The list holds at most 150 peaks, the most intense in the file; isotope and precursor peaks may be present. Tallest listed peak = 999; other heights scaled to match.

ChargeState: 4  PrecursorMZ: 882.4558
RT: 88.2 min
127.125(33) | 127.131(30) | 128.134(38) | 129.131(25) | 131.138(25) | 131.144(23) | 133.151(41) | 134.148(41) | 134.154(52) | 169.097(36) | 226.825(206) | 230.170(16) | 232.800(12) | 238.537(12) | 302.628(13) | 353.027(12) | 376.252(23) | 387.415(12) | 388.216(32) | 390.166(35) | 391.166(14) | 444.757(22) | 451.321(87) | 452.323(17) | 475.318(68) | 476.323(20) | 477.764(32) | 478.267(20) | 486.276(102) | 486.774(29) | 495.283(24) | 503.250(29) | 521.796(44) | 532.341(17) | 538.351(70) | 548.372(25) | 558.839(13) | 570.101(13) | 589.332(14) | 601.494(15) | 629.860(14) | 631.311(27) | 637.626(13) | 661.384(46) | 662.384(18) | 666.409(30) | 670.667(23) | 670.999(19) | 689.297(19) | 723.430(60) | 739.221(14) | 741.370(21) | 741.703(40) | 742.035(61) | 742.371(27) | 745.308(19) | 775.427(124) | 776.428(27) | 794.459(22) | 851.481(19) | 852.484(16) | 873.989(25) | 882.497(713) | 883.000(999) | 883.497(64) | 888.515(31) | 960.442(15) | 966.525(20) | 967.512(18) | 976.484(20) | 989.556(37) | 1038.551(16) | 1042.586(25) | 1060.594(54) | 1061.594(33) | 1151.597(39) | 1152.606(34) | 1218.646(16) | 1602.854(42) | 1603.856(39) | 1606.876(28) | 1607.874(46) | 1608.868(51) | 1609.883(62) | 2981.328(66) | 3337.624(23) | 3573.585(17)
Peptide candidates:
* (+304.21)-AVGENLTAPAMPEYLQSWINADQGQSK(+304.21) (very high, 99%)
PTMs: a TMTpro tag on the N-terminus and a TMTpro tag on K27 | Theoretical neutral mass: 3525.8059 Da | Backbone bonds with an ion: 14 of 26 | Protein match: Thioesterase (Bd0666, Q6MQ21) | Organism: Bdellovibrio bacteriovorus | Precursor neutral mass: 3525.794 Da | Order not fixed by the main ion series: P9-I19, N20-A21, D22-Q23
Peak identities:
y1+ 451.32
y2+ 538.35
y3+ 666.41
y4+ 723.43
y6+ 966.53
y8+ 1151.60
b1+ 376.25
b2+ 475.32
b3+ 532.34
b4+ 661.38
b5+ 775.43
b6+ 888.52
b7+ 989.56
b8+ 1060.59
b8-H2O+ 1042.59
internal PEY 390.17
internal PEYL 503.25
internal PEYLQ 631.31
internal PAMPEY 689.30
tag reporter 127.13
tag reporter 127.13
tag reporter 128.13
tag reporter 129.13
tag reporter 131.14
tag reporter 131.14
tag reporter 133.15
tag reporter 134.15
tag reporter 134.15
internal PEY isotope 391.17
y1+ isotope 452.32
b2+ isotope 476.32
b4+ isotope 662.38
b5+ isotope 776.43
b8+ isotope 1061.59
y8+ isotope 1152.61

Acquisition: Sample origin: Bdellovibrio bacteriovorus HD100. Conditions of this sample: strain: HD100 and K-12 MG1655; material: cell pellet; genotype: wild type; medium: Ca/HEPES buffer. Enzyme used for proteolysis: trypsin. Data were collected on Orbitrap Fusion Lumos.